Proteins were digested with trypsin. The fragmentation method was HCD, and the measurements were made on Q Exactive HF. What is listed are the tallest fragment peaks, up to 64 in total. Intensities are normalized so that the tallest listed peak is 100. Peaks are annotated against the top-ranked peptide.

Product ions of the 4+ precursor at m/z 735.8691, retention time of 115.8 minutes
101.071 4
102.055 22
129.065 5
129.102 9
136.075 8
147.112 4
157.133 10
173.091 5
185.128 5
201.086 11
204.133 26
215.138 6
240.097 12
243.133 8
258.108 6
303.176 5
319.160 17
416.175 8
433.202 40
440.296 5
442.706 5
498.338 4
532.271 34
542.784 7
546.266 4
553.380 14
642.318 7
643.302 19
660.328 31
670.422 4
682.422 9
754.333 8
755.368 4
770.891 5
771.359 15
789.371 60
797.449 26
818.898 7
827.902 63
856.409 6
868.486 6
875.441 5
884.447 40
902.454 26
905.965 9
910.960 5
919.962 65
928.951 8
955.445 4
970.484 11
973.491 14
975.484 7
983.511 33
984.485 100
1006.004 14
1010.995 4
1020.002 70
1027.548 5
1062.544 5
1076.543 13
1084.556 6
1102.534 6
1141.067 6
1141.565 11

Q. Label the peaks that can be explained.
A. 984.49 is b18²⁺, 1020.00 is b19²⁺, 919.96 is b17²⁺, 827.90 is b15²⁺, 789.37 is y7, 433.20 is y4, 884.45 is b16²⁺, 532.27 is y5, 983.51 is b9, 660.33 is y6, 797.45 is b7, 204.13 is y2, 902.45 is y8, 102.06 is imm E, 643.30 is y6-NH3, 319.16 is y3, 771.36 is y7-H2O, 553.38 is b5, 973.49 is y9, 1076.54 is b20²⁺, 240.10 is internal-EQ-H2O, 1141.57 is b21²⁺ iso1, 201.09 is internal-AE, 157.13 is internal-LA-CO, 682.42 is b6, 129.10 is y1-H2O, 416.18 is y4-NH3, 243.13 is internal-IE, 928.95 is y17²⁺, 642.32 is y6-H2O, 818.90 is b15-H2O²⁺, 975.48 is b18-H2O²⁺, 542.78 is b10²⁺, 1141.07 is b21²⁺, 215.14 is internal-IE-CO, 868.49 is b8, 1084.56 is b10, 258.11 is internal-EQ, 1102.53 is y10, 173.09 is internal-AE-CO, 910.96 is b17-H2O²⁺, 440.30 is b4, 875.44 is b16-H2O²⁺, 185.13 is internal-LA, 147.11 is y1, 101.07 is imm Q, 1011.00 is b19-H2O²⁺

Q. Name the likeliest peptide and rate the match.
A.
- RLLGIEDADTPSRDDLAEALEQVNDGK (firm)

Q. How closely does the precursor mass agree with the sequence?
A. A theoretical m/z of 735.8691 puts the error at 0.0 ppm.